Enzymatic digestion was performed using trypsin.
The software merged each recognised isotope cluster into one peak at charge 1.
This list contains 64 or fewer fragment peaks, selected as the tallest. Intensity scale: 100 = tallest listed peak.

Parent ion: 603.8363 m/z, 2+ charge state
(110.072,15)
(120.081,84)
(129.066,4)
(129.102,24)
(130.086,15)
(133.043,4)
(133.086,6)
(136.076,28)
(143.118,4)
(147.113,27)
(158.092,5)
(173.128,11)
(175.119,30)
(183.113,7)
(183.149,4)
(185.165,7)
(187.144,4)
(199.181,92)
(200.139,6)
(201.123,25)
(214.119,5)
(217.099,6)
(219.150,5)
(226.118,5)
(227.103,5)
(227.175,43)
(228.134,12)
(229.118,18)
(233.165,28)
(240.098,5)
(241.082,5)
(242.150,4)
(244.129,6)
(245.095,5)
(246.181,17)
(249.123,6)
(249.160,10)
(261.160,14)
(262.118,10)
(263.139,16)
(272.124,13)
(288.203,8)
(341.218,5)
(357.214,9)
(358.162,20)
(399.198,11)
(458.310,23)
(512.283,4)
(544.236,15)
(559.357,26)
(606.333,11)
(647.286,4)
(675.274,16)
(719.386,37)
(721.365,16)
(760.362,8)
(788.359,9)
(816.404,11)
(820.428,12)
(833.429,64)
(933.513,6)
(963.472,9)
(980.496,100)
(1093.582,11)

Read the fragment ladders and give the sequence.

The precursor is at m/z 603.8363, its charge is 2+, and its neutral mass is 1205.658 Da.

From a start of water plus a proton (19.018), the y ions read from the C-terminal end:
y1 175.119: +156.101 = R
y2 288.203: +113.084 = L/I
y4 458.310: +170.107 = a mass that would fit A + V, or G + L/I
y5 559.357: +101.047 = T
y6 719.386: +160.029 = C(+57.02)
y7 833.429: +114.043 = N
y8 980.496: +147.067 = F
y9 1093.582: +113.086 = L/I
From the final y ion to the whole peptide (MH+): 113.08 = L/I

These singly charged ions give only part of the sequence: LLFNC[+57.0215]T(170.107 Da)LR. Mass does not tell L from I, so L stands for either.

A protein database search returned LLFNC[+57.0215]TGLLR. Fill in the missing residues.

GL weighs 170.106, for the gap of 170.107.
Calculated mass 1205.659 Da; observed 1205.658 Da.

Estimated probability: 0.99
Peaks accounted for:
y8: 980.50
a2: 199.18
F immonium: 120.08
y7: 833.43
b2: 227.18
y6: 719.39
y1: 175.12
int(LF-CO): 233.17
y5: 559.36
y4: 458.31
int(LF): 261.16
y9: 1093.58
y7-NH3: 816.40
int(FN): 262.12
y8-NH3: 963.47
y2: 288.20
y1-NH3: 158.09
C(cam) immonium: 133.04